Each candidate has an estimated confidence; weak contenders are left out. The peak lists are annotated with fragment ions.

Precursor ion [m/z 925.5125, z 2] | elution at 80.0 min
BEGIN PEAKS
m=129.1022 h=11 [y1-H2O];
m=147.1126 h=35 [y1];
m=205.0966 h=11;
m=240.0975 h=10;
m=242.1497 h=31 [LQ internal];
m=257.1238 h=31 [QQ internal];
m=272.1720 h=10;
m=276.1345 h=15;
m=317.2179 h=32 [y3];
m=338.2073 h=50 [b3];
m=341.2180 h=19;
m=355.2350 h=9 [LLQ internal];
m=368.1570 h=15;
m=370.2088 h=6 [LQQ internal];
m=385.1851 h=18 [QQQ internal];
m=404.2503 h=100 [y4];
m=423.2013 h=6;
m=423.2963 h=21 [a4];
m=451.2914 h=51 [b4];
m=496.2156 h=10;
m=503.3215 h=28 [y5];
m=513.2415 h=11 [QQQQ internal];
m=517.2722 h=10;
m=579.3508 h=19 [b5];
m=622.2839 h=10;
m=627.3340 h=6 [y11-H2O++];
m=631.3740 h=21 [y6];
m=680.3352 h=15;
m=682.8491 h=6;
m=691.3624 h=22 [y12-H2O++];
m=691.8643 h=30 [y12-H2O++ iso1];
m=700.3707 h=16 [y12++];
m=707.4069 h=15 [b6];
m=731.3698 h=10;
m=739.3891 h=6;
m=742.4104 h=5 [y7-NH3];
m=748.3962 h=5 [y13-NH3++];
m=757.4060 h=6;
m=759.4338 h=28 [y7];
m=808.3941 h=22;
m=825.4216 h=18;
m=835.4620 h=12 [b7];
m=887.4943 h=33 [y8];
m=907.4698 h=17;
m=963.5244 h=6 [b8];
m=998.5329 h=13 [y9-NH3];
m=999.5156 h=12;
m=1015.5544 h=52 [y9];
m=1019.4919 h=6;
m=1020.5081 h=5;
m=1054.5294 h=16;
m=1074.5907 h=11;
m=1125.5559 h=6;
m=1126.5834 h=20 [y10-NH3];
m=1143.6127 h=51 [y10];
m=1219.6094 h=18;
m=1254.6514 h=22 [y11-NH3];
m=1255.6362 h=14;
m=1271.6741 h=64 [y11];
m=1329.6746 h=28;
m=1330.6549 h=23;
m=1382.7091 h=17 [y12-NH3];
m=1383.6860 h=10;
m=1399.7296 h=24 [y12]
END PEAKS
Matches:
1. [Gln->pyro-Glu]-QLLLQQQQQQQVSGLK (confident, 99%)
Modifications: cyclisation to pyroglutamate on the N-terminus
Formula: C80H136N24O26
Theoretical neutral mass: 1849.0058 Da
Error: +2.5 ppm
Explained intensity: 71%
Bond coverage: 12 of 15
Source protein: Forkhead box protein P1 (FOXP1, Q9H334)
Observed mass: 1849.010 Da
Order taken from the database: Q1-L3, G14-L15

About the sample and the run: The sample was obtained from Homo sapiens. Sample details: strain: U2OS; treatment: hydroxyurea; time: 2 h; extract: His10-SUMO-2 conjugate purification (denaturing). The protease used was trypsin. Ion dissociation was performed by HCD.